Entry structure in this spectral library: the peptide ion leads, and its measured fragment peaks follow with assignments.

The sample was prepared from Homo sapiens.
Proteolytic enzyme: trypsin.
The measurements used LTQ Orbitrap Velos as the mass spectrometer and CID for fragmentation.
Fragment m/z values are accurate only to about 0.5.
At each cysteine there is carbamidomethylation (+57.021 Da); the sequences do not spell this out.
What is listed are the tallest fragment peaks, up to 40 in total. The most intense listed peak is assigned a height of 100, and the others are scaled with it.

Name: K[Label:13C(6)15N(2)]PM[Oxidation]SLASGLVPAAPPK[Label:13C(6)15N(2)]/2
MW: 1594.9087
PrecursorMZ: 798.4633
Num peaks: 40
252.14 14 y2
349.26 91 y3
350.27 15 y3 M+1
564.38 26 b5-17
588.35 55 y6
589.32 27 y6 M+1
624.16 14 a6 or b13^2
648.97 18
730.63 14 y15^2
739.47 14 b7
742.49 19
745.49 34
748.31 14
756.59 17
757.55 85
762.86 94
763.53 41
765.24 17
766.31 100
767.07 70
768.08 15
769.11 16
874.45 15
899.33 28
944.51 60 y10
945.54 29 y10 M+1
963.31 14
1008.42 49 b10
1009.45 23 b10 M+1
1015.43 39 y11
1016.57 20 y11 M+1
1095.11 15
1127.59 18
1128.53 15
1165.50 16
1183.56 45
1184.59 35
1215.75 14 y13
1247.60 66 b13
1248.56 53 b13 M+1
Assignment confidence: 0.99

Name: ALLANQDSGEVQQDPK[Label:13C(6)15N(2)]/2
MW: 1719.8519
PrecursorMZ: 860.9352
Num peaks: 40
252.18 18 y2
367.23 23 y3
421.15 29
495.27 17 y4
540.15 22
568.21 20
594.27 19 b6-17
605.29 25 y5-18
606.27 19
623.19 76 y5
624.29 29 y5 M+1
722.33 70 y6
723.27 24 y6 M+1
727.37 20
760.24 24
768.89 45 y14^2
797.47 18
908.40 65 y8
909.47 24 y8 M+1
995.36 83 y9
996.42 65 y9 M+1
997.42 17
999.16 20
1082.52 18
1098.41 24 b11
1099.45 17 b11 M+1
1110.34 100 y10
1111.41 68 y10 M+1
1112.45 20
1221.44 16 y11-17
1238.50 27 y11
1239.37 21 y11 M+1
1286.53 22
1352.46 61 y12
1353.46 58 y12 M+1
1354.55 31
1423.51 25 y13
1469.55 53 b14
1470.63 57 b14 M+1
1471.63 36
Assignment confidence: 0.99

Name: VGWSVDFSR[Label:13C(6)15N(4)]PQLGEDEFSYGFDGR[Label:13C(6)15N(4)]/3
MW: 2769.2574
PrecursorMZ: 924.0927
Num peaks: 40
430.49 4
561.16 12 y5
634.00 4
724.20 7 y6
811.38 18 y7
812.37 4 y7 M+1
860.35 5 b8-18
864.00 22 y15^2
864.90 9
866.23 4
875.41 6
946.74 9 y16^2
947.60 12
958.38 11 y8
959.32 6 y8 M+1
981.04 9
990.58 27 y17^2
991.33 13
1044.40 24 b9
1045.43 13 b9 M+1
1064.08 47 y18^2
1064.96 7
1087.36 14 y9
1088.51 5 y9 M+1
1112.62 5 y19-18^2
1121.59 100 y19^2
1122.44 53
1171.16 54 y20^2
1172.00 11
1202.27 8 y10
1203.38 5 y10 M+1
1205.47 7 y21-18^2
1214.64 57 y21^2
1215.52 25
1248.72 4
1308.16 5
1336.04 7 y23^2
1337.14 6
1388.56 6 y12
1502.47 5
Assignment confidence: 0.99

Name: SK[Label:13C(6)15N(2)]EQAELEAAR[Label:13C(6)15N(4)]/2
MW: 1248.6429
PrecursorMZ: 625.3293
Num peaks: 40
207.05 26 b2-17
221.06 42
222.19 38
281.19 22
295.21 34
296.13 49
353.25 19 b3
369.07 25
370.25 60
456.32 28 y4
554.23 23
555.20 16
558.06 23
564.26 19
568.07 17
569.26 62 y5
570.60 26
572.59 41
579.61 23
581.30 28
586.09 22
587.31 20
589.59 58
590.37 61
592.64 26
594.68 21
595.80 18
680.15 17
698.35 47 y6
699.38 18 y6 M+1
769.42 76 y7
770.37 32 y7 M+1
803.33 17
837.71 17
879.00 16
897.37 51 y8
898.47 16 y8 M+1
1026.44 100 y9
1027.40 57 y9 M+1
1028.41 19
Assignment confidence: 0.99

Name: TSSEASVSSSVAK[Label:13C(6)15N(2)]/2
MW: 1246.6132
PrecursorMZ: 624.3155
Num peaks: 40
206.94 7
221.06 15
281.02 6
295.14 11
369.15 14
499.23 5 y5
520.19 4
521.25 12 y11-18^2
538.17 4
543.31 4
550.76 4
556.53 4
570.41 4
571.36 6
572.20 13
573.44 4
578.89 6
580.32 6
581.45 6
583.37 5
584.13 5
586.26 17 y6
587.29 7 y6 M+1
589.03 100
591.43 6
592.45 9
593.39 8
594.44 7
595.39 5
596.44 5
597.41 8
685.30 9 y7
716.53 4
772.39 21 y8
773.40 9 y8 M+1
843.37 13 y9
844.52 5 y9 M+1
985.34 5
1059.41 8 y11
1060.43 6 y11 M+1
Assignment confidence: 0.99

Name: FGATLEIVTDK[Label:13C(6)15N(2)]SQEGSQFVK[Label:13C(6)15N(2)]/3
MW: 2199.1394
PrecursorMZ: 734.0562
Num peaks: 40
359.23 6 b4-18
472.30 6 b5-18
510.86 7
577.39 11 y10^2
601.21 9 b6-18
619.28 6 b6
634.94 13 y11^2
656.35 5 y6-17
659.84 9
673.26 19 y6
674.31 8 y6 M+1
676.22 5 y12-18^2
685.12 24 y12^2 or y19^3
685.89 21
698.41 7
765.65 7
782.42 8 y14-18^2
791.59 55 y14^2
792.46 13
802.28 14 y7
803.45 8 y7 M+1
813.44 6 b8-18
847.07 16 y15-18^2
847.89 8
856.05 100 y15^2
857.01 19
898.07 7
912.60 52 y16^2
913.47 26
930.46 6 y8
963.10 54 y17^2
964.08 12
980.15 9
989.37 6
998.55 33 y18^2
999.35 8
1017.39 18 y9
1018.45 14 y9 M+1
1026.76 6
1027.62 28
Assignment confidence: 0.99